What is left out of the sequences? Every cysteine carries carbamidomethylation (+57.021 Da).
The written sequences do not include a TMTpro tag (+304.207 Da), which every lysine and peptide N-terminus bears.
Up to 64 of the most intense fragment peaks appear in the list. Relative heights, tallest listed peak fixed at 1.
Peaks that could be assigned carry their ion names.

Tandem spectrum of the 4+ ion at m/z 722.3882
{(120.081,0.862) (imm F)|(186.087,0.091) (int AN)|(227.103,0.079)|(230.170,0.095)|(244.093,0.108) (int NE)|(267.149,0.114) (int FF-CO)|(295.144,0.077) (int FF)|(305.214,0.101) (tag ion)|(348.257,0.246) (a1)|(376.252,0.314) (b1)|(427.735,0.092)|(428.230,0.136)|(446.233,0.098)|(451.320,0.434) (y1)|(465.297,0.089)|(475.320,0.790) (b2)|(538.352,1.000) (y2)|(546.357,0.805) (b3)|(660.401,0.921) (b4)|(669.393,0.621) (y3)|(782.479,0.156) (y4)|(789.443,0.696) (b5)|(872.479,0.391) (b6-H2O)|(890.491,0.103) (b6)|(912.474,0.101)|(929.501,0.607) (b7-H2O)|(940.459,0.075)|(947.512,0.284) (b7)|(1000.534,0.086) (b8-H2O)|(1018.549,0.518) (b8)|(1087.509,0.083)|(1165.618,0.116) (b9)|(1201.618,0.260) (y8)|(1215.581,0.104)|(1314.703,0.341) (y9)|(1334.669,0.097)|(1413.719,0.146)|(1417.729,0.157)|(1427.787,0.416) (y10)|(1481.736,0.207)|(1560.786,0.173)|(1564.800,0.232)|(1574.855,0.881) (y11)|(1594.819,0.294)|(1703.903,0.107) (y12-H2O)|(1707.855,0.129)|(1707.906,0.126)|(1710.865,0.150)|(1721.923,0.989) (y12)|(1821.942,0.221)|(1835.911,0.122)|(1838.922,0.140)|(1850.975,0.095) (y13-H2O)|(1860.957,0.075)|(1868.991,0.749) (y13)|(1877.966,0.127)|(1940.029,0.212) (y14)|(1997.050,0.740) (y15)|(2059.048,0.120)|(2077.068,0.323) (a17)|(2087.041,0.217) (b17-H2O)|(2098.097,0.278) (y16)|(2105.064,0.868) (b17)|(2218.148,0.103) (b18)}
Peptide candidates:
1) AVANETGAFFFLINGPEIMSK, carrying a sodium ion in place of a proton (+21.982 Da) at an undetermined site (confidence 0.90)
Protein match: Transitional endoplasmic reticulum ATPase (Vcp, P46462); Position in protein: 257-277; Observed mass: 2885.524 Da

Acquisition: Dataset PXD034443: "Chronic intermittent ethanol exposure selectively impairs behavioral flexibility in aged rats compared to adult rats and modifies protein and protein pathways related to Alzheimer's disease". The sample was taken from Rattus norvegicus. Sample conditions: material: hippocampus; time: aged (70 weeks old at start); tmt mix: ethanol gavage and water gavage rats; fraction: 15. Protease: trypsin. Analysis was carried out on Q Exactive HF.